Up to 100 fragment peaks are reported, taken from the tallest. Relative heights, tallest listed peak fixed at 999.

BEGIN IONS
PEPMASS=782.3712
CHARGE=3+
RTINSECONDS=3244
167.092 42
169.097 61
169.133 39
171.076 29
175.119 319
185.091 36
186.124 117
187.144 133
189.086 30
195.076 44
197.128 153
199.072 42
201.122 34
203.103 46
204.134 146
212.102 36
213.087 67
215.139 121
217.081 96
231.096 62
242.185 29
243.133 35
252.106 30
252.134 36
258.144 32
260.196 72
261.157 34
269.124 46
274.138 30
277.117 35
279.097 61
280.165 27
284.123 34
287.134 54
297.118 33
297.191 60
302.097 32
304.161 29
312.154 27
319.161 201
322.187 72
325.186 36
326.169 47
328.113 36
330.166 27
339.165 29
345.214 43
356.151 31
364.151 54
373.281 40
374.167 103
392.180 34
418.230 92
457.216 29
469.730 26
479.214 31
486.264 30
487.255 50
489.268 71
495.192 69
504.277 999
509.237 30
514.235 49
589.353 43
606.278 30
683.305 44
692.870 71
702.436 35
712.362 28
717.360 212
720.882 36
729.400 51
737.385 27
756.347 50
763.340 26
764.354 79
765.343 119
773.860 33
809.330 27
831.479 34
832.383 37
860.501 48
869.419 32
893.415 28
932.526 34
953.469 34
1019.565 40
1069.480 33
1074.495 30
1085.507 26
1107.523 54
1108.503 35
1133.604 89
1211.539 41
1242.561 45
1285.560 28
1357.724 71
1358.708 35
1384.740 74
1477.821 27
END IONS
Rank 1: ITESEFLWQHNQDPMAVDK(cam)
Confidence: fair, 75%
Measured neutral mass: 2344.092 Da
Labelled peaks: y1-H2O (186.124), a2 (187.144), b2-H2O (197.128), y1 (204.134), b2 (215.139), y2 (319.161), b3-H2O (326.169), int(SEF) (364.151), y3 (418.230), y4 (489.268), int(HNQD) (495.192), int(PMAVD) (514.235), y10²⁺ (606.278), y6 (717.360), y12²⁺ (763.340), y7 (832.383), y14²⁺ (893.415), y9 (1074.495), y10 (1211.539)

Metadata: Sample: Escherichia coli. The proteins had been digested by trypsin. Recorded with HCD fragmentation (instrument: Q Exactive).